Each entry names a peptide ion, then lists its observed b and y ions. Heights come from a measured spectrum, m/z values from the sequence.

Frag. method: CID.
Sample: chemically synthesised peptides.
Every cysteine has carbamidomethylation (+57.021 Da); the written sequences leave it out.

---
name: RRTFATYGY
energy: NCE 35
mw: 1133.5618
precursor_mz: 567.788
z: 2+
peaks:
  - {MZ: 182.0812, y: 43, label: "y1"}
  - {MZ: 239.1026, y: 99, label: "y2"}
  - {MZ: 281.1664, y: 10, label: "b4^2"}
  - {MZ: 313.2095, y: 30, label: "b2"}
  - {MZ: 316.6850, y: 19, label: "b5^2"}
  - {MZ: 367.2088, y: 43, label: "b6^2"}
  - {MZ: 402.1660, y: 48, label: "y3"}
  - {MZ: 414.2572, y: 3, label: "b3"}
  - {MZ: 448.7405, y: 100, label: "b7^2"}
  - {MZ: 489.7376, y: 1, label: "y8^2"}
  - {MZ: 503.2137, y: 15, label: "y4"}
  - {MZ: 561.3256, y: 11, label: "b4"}
  - {MZ: 574.2507, y: 5, label: "y5"}
  - {MZ: 632.3627, y: 15, label: "b5"}
  - {MZ: 721.3192, y: 8, label: "y6"}
  - {MZ: 733.4104, y: 9, label: "b6"}
  - {MZ: 822.3668, y: 6, label: "y7"}
  - {MZ: 896.4737, y: 5, label: "b7"}
  - {MZ: 953.4952, y: 6, label: "b8"}
  - {MZ: 978.4680, y: 17, label: "y8"}

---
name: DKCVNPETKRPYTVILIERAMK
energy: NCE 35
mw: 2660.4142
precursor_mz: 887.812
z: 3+
peaks:
  - {MZ: 252.1178, y: 1, label: "b4^2"}
  - {MZ: 253.1494, y: 1, label: "y4^2"}
  - {MZ: 278.1533, y: 2, label: "y2"}
  - {MZ: 309.1392, y: 1, label: "b5^2"}
  - {MZ: 349.1904, y: 2, label: "y3"}
  - {MZ: 374.2127, y: 3, label: "y6^2"}
  - {MZ: 404.1598, y: 5, label: "b3"}
  - {MZ: 422.1869, y: 2, label: "b7^2"}
  - {MZ: 487.2968, y: 3, label: "y8^2"}
  - {MZ: 503.2282, y: 6, label: "b4"}
  - {MZ: 505.2915, y: 4, label: "y4"}
  - {MZ: 536.8310, y: 2, label: "y9^2"}
  - {MZ: 587.3549, y: 3, label: "y10^2"}
  - {MZ: 614.8088, y: 2, label: "b10^2"}
  - {MZ: 617.2712, y: 8, label: "b5"}
  - {MZ: 634.3341, y: 4, label: "y5"}
  - {MZ: 663.3351, y: 3, label: "b11^2"}
  - {MZ: 668.8865, y: 2, label: "y11^2"}
  - {MZ: 714.3239, y: 6, label: "b6"}
  - {MZ: 717.4129, y: 6, label: "y12^2"}
  - {MZ: 747.4182, y: 7, label: "y6"}
  - {MZ: 795.3907, y: 13, label: "b13^2"}
  - {MZ: 795.4634, y: 13, label: "y13^2"}
  - {MZ: 843.3665, y: 36, label: "b7"}
  - {MZ: 859.5109, y: 25, label: "y14^2"}
  - {MZ: 860.5023, y: 31, label: "y7"}
  - {MZ: 901.4669, y: 7, label: "b15^2"}
  - {MZ: 910.0347, y: 14, label: "y15^2"}
  - {MZ: 944.4142, y: 5, label: "b8"}
  - {MZ: 958.0089, y: 9, label: "b16^2"}
  - {MZ: 973.5863, y: 11, label: "y8"}
  - {MZ: 974.5560, y: 9, label: "y16^2"}
  - {MZ: 1014.5510, y: 16, label: "b17^2"}
  - {MZ: 1023.0825, y: 100, label: "y17^2"}
  - {MZ: 1072.5092, y: 11, label: "b9"}
  - {MZ: 1072.6547, y: 11, label: "y9"}
  - {MZ: 1079.0723, y: 5, label: "b18^2"}
  - {MZ: 1080.1039, y: 82, label: "y18^2"}
  - {MZ: 1129.6381, y: 47, label: "y19^2"}
  - {MZ: 1157.1228, y: 5, label: "b19^2"}
  - {MZ: 1173.7024, y: 5, label: "y10"}
  - {MZ: 1192.6414, y: 4, label: "b20^2"}
  - {MZ: 1209.6534, y: 57, label: "y20^2"}
  - {MZ: 1228.6102, y: 4, label: "b10"}
  - {MZ: 1258.1616, y: 12, label: "b21^2"}
  - {MZ: 1273.7009, y: 3, label: "y21^2"}
  - {MZ: 1325.6631, y: 1, label: "b11"}
  - {MZ: 1336.7657, y: 1, label: "y11"}
  - {MZ: 1433.8185, y: 10, label: "y12"}
  - {MZ: 1488.7263, y: 1, label: "b12"}
  - {MZ: 1589.7740, y: 1, label: "b13"}
  - {MZ: 1589.9196, y: 1, label: "y13"}
  - {MZ: 1688.8424, y: 1, label: "b14"}
  - {MZ: 1819.0623, y: 1, label: "y15"}

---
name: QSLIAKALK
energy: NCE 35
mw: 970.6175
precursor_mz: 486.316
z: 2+
peaks:
  - {MZ: 147.1128, y: 13, label: "y1"}
  - {MZ: 216.0979, y: 15, label: "b2"}
  - {MZ: 230.1681, y: 1, label: "y4^2"}
  - {MZ: 260.1969, y: 11, label: "y2"}
  - {MZ: 265.6867, y: 1, label: "y5^2"}
  - {MZ: 321.2027, y: 1, label: "b6^2"}
  - {MZ: 322.2287, y: 8, label: "y6^2"}
  - {MZ: 329.1819, y: 19, label: "b3"}
  - {MZ: 331.2340, y: 27, label: "y3"}
  - {MZ: 356.7213, y: 2, label: "b7^2"}
  - {MZ: 378.7707, y: 15, label: "y7^2"}
  - {MZ: 422.2867, y: 15, label: "y8^2"}
  - {MZ: 442.2660, y: 14, label: "b4"}
  - {MZ: 459.3289, y: 39, label: "y4"}
  - {MZ: 513.3031, y: 8, label: "b5"}
  - {MZ: 530.3661, y: 100, label: "y5"}
  - {MZ: 641.3981, y: 5, label: "b6"}
  - {MZ: 643.4501, y: 61, label: "y6"}
  - {MZ: 712.4352, y: 6, label: "b7"}
  - {MZ: 756.5342, y: 55, label: "y7"}
  - {MZ: 825.5193, y: 39, label: "b8"}
  - {MZ: 843.5662, y: 17, label: "y8"}

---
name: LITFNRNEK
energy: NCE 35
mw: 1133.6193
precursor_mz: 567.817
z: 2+
peaks:
  - {MZ: 227.1754, y: 11, label: "b2"}
  - {MZ: 276.1554, y: 2, label: "y2"}
  - {MZ: 328.2231, y: 5, label: "b3"}
  - {MZ: 330.6748, y: 1, label: "y5^2"}
  - {MZ: 373.2214, y: 2, label: "b6^2"}
  - {MZ: 390.1983, y: 3, label: "y3"}
  - {MZ: 404.2090, y: 5, label: "y6^2"}
  - {MZ: 430.2429, y: 2, label: "b7^2"}
  - {MZ: 454.7329, y: 100, label: "y7^2"}
  - {MZ: 475.2915, y: 1, label: "b4"}
  - {MZ: 494.7642, y: 2, label: "b8^2"}
  - {MZ: 511.2749, y: 17, label: "y8^2"}
  - {MZ: 546.2994, y: 7, label: "y4"}
  - {MZ: 589.3344, y: 1, label: "b5"}
  - {MZ: 660.3423, y: 15, label: "y5"}
  - {MZ: 745.4355, y: 4, label: "b6"}
  - {MZ: 807.4108, y: 19, label: "y6"}
  - {MZ: 859.4785, y: 4, label: "b7"}
  - {MZ: 908.4584, y: 68, label: "y7"}
  - {MZ: 988.5211, y: 20, label: "b8"}
  - {MZ: 1021.5425, y: 1, label: "y8"}

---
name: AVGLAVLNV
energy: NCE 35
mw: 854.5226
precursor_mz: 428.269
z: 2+
peaks:
  - {MZ: 171.1128, y: 4, label: "b2"}
  - {MZ: 228.1343, y: 4, label: "b3"}
  - {MZ: 232.1292, y: 12, label: "y2"}
  - {MZ: 341.2183, y: 9, label: "b4"}
  - {MZ: 345.2133, y: 81, label: "y3"}
  - {MZ: 412.2554, y: 21, label: "b5"}
  - {MZ: 444.2816, y: 12, label: "y4"}
  - {MZ: 511.3239, y: 100, label: "b6"}
  - {MZ: 515.3188, y: 16, label: "y5"}
  - {MZ: 624.4079, y: 16, label: "b7"}
  - {MZ: 628.4028, y: 4, label: "y6"}
  - {MZ: 685.4243, y: 10, label: "y7"}
  - {MZ: 738.4509, y: 11, label: "b8"}

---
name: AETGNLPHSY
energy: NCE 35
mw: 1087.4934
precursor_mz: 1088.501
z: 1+
peaks:
  - {MZ: 406.1721, y: 8, label: "y3"}
  - {MZ: 473.1991, y: 1, label: "b5"}
  - {MZ: 503.2249, y: 100, label: "y4"}
  - {MZ: 586.2831, y: 8, label: "b6"}
  - {MZ: 616.3090, y: 8, label: "y5"}
  - {MZ: 683.3359, y: 4, label: "b7"}
  - {MZ: 730.3519, y: 4, label: "y6"}
  - {MZ: 787.3734, y: 10, label: "y7"}
  - {MZ: 820.3948, y: 40, label: "b8"}
  - {MZ: 888.4210, y: 46, label: "y8"}
  - {MZ: 907.4268, y: 59, label: "b9"}
  - {MZ: 1017.4636, y: 1, label: "y9"}

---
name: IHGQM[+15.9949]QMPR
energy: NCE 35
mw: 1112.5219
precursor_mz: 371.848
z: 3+
peaks:
  - {MZ: 136.5895, y: 2, label: "y2^2"}
  - {MZ: 175.1190, y: 3, label: "y1"}
  - {MZ: 202.1097, y: 2, label: "y3^2"}
  - {MZ: 218.6188, y: 1, label: "b4^2"}
  - {MZ: 251.1503, y: 16, label: "b2"}
  - {MZ: 266.1390, y: 4, label: "y4^2"}
  - {MZ: 272.1717, y: 100, label: "y2"}
  - {MZ: 292.1365, y: 32, label: "b5^2"}
  - {MZ: 308.1717, y: 3, label: "b3"}
  - {MZ: 339.6567, y: 19, label: "y5^2"}
  - {MZ: 356.1658, y: 47, label: "b6^2"}
  - {MZ: 403.2122, y: 60, label: "y3"}
  - {MZ: 421.6860, y: 49, label: "b7^2"}
  - {MZ: 432.1967, y: 6, label: "y7^2"}
  - {MZ: 436.2303, y: 15, label: "b4"}
  - {MZ: 470.2124, y: 1, label: "b8^2"}
  - {MZ: 500.7262, y: 2, label: "y8^2"}
  - {MZ: 531.2708, y: 39, label: "y4"}
  - {MZ: 583.2657, y: 5, label: "b5"}
  - {MZ: 678.3062, y: 1, label: "y5"}
  - {MZ: 711.3243, y: 7, label: "b6"}
  - {MZ: 842.3647, y: 1, label: "b7"}

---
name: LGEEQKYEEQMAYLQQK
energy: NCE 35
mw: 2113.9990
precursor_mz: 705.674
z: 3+
peaks:
  - {MZ: 275.1714, y: 3, label: "y2"}
  - {MZ: 300.1554, y: 4, label: "b3"}
  - {MZ: 340.1923, y: 1, label: "y5^2"}
  - {MZ: 343.1794, y: 1, label: "b6^2"}
  - {MZ: 375.7109, y: 4, label: "y6^2"}
  - {MZ: 403.2299, y: 19, label: "y3"}
  - {MZ: 429.1980, y: 9, label: "b4"}
  - {MZ: 441.2311, y: 5, label: "y7^2"}
  - {MZ: 489.2324, y: 4, label: "b8^2"}
  - {MZ: 505.2604, y: 5, label: "y8^2"}
  - {MZ: 516.3140, y: 44, label: "y4"}
  - {MZ: 553.7537, y: 10, label: "b9^2"}
  - {MZ: 557.2566, y: 18, label: "b5"}
  - {MZ: 569.7817, y: 5, label: "y9^2"}
  - {MZ: 617.7830, y: 64, label: "b10^2"}
  - {MZ: 679.3774, y: 100, label: "y5"}
  - {MZ: 683.3032, y: 69, label: "b11^2"}
  - {MZ: 685.3515, y: 9, label: "b6"}
  - {MZ: 718.8218, y: 27, label: "b12^2"}
  - {MZ: 750.4145, y: 98, label: "y6"}
  - {MZ: 779.8821, y: 6, label: "y12^2"}
  - {MZ: 800.3534, y: 43, label: "b13^2"}
  - {MZ: 843.9114, y: 7, label: "y13^2"}
  - {MZ: 848.4149, y: 18, label: "b7"}
  - {MZ: 856.8954, y: 42, label: "b14^2"}
  - {MZ: 881.4550, y: 55, label: "y7"}
  - {MZ: 908.4327, y: 17, label: "y14^2"}
  - {MZ: 920.9247, y: 24, label: "b15^2"}
  - {MZ: 972.9540, y: 5, label: "y15^2"}
  - {MZ: 977.4575, y: 16, label: "b8"}
  - {MZ: 984.9540, y: 37, label: "b16^2"}
  - {MZ: 1009.5135, y: 10, label: "y8"}
  - {MZ: 1106.5000, y: 13, label: "b9"}
  - {MZ: 1138.5562, y: 2, label: "y9"}
  - {MZ: 1234.5586, y: 8, label: "b10"}
  - {MZ: 1365.5991, y: 2, label: "b11"}
  - {MZ: 1430.6620, y: 1, label: "y11"}
  - {MZ: 1436.6362, y: 2, label: "b12"}

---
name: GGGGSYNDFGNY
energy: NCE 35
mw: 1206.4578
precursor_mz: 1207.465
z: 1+
peaks:
  - {MZ: 353.1456, y: 2, label: "y3"}
  - {MZ: 479.1885, y: 8, label: "b6"}
  - {MZ: 500.2140, y: 10, label: "y4"}
  - {MZ: 593.2314, y: 13, label: "b7"}
  - {MZ: 615.2409, y: 7, label: "y5"}
  - {MZ: 708.2584, y: 56, label: "b8"}
  - {MZ: 729.2839, y: 42, label: "y6"}
  - {MZ: 855.3268, y: 79, label: "b9"}
  - {MZ: 892.3472, y: 23, label: "y7"}
  - {MZ: 912.3483, y: 35, label: "b10"}
  - {MZ: 979.3792, y: 12, label: "y8"}
  - {MZ: 1026.3911, y: 100, label: "b11"}
  - {MZ: 1036.4006, y: 9, label: "y9"}
  - {MZ: 1093.4221, y: 43, label: "y10"}
  - {MZ: 1150.4436, y: 3, label: "y11"}

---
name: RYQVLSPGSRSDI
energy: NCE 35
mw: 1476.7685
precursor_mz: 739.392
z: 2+
peaks:
  - {MZ: 247.1288, y: 1, label: "y2"}
  - {MZ: 320.1717, y: 1, label: "b2"}
  - {MZ: 334.1609, y: 1, label: "y3"}
  - {MZ: 366.1878, y: 1, label: "y7^2"}
  - {MZ: 374.2110, y: 1, label: "b6^2"}
  - {MZ: 409.7038, y: 1, label: "y8^2"}
  - {MZ: 448.2303, y: 2, label: "b3"}
  - {MZ: 451.2481, y: 1, label: "b8^2"}
  - {MZ: 466.2458, y: 1, label: "y9^2"}
  - {MZ: 490.2620, y: 1, label: "y4"}
  - {MZ: 494.7642, y: 1, label: "b9^2"}
  - {MZ: 547.2987, y: 3, label: "b4"}
  - {MZ: 572.8147, y: 13, label: "b10^2"}
  - {MZ: 577.2940, y: 1, label: "y5"}
  - {MZ: 616.3307, y: 7, label: "b11^2"}
  - {MZ: 634.3155, y: 1, label: "y6"}
  - {MZ: 660.3828, y: 13, label: "b5"}
  - {MZ: 661.3409, y: 3, label: "y12^2"}
  - {MZ: 673.8442, y: 100, label: "b12^2"}
  - {MZ: 731.3682, y: 13, label: "y7"}
  - {MZ: 747.4148, y: 10, label: "b6"}
  - {MZ: 818.4003, y: 5, label: "y8"}
  - {MZ: 844.4676, y: 1, label: "b7"}
  - {MZ: 901.4890, y: 2, label: "b8"}
  - {MZ: 931.4843, y: 4, label: "y9"}
  - {MZ: 988.5211, y: 2, label: "b9"}
  - {MZ: 1030.5527, y: 3, label: "y10"}
  - {MZ: 1144.6222, y: 1, label: "b10"}
  - {MZ: 1158.6113, y: 2, label: "y11"}
  - {MZ: 1231.6542, y: 1, label: "b11"}
  - {MZ: 1321.6747, y: 6, label: "y12"}
  - {MZ: 1346.6812, y: 1, label: "b12"}

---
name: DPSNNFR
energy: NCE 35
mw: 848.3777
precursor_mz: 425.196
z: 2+
peaks:
  - {MZ: 175.1190, y: 8, label: "y1"}
  - {MZ: 213.0870, y: 43, label: "b2"}
  - {MZ: 275.6403, y: 1, label: "y4^2"}
  - {MZ: 300.1190, y: 18, label: "b3"}
  - {MZ: 319.1562, y: 28, label: "y5^2"}
  - {MZ: 322.1874, y: 20, label: "y2"}
  - {MZ: 367.6826, y: 100, label: "y6^2"}
  - {MZ: 414.1619, y: 7, label: "b4"}
  - {MZ: 436.2303, y: 32, label: "y3"}
  - {MZ: 528.2049, y: 8, label: "b5"}
  - {MZ: 550.2732, y: 47, label: "y4"}
  - {MZ: 637.3052, y: 94, label: "y5"}
  - {MZ: 675.2733, y: 5, label: "b6"}
  - {MZ: 734.3580, y: 1, label: "y6"}